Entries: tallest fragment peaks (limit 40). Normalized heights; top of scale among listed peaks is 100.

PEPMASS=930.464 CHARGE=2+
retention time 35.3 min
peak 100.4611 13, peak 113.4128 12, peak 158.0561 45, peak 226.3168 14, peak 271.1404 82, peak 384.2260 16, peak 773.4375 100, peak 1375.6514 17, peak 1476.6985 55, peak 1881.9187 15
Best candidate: (+43.01)-NLLTGETEADPEMIKR, probability 40%
Measured neutral mass: 1858.913 Da
Annotation: 158.0561 = b1 | 271.1404 = b2 | 384.2260 = b3 | 773.4375 = y6 | 1375.6514 = y12 | 1476.6985 = y13

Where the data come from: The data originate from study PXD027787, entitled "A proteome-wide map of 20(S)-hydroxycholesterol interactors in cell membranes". Sampled organism(s): Mus musculus. Experimental condition: strain: NIH3T3; material: cell lysate; extract: biotinylated 20(S)-hydroxycholesterol probe pulldown. The proteins underwent trypsin digestion. Ion dissociation was performed by HCD.